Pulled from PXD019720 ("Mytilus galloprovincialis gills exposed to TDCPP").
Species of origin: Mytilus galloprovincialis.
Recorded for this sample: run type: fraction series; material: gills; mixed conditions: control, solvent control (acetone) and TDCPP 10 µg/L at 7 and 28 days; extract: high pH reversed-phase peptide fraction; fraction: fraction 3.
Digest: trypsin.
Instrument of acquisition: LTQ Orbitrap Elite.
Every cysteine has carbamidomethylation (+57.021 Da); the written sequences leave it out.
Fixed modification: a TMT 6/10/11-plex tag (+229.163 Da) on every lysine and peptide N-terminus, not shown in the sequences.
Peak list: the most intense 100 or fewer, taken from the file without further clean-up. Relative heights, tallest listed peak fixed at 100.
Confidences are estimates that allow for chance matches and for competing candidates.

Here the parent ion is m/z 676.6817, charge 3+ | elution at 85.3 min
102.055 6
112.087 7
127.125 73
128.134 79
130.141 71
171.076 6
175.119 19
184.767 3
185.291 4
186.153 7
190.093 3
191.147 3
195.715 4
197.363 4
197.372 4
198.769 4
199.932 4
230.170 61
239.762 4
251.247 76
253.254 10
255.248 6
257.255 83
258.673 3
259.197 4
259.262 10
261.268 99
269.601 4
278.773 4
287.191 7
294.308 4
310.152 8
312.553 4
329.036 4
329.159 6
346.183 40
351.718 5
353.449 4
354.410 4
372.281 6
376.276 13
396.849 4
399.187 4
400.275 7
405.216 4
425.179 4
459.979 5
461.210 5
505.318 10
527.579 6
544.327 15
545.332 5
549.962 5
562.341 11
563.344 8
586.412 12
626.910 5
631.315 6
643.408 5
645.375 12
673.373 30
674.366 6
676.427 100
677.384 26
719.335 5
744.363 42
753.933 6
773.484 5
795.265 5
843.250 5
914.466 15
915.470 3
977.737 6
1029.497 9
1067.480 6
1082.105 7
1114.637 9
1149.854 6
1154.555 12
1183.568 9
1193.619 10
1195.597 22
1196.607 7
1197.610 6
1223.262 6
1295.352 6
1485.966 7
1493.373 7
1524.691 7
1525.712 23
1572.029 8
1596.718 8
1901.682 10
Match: GISGEP(ox)GRDGLP(ox)GLDGNR, 0.70
Peak labels: 102.055 (imm(E)), 112.087 (imm(R-NH3)), 127.125 (tag reporter), 128.134 (tag reporter), 130.141 (tag reporter), 175.119 (y1), 230.170 (tag ion), 259.197 (a1), 287.191 (b1), 329.159 (y3-NH3), 346.183 (y3), 372.281 (a2), 399.187 (int. DGLP(ox)), 400.275 (b2), 461.210 (y4), 544.327 (b4), 545.332 (b4+i), 631.315 (y6), 645.375 (a5), 673.373 (b5), 744.363 (y7), 914.466 (y9), 915.470 (y9+i), 1029.497 (y10), 1154.555 (b10-NH3), 1524.691 (y15-NH3)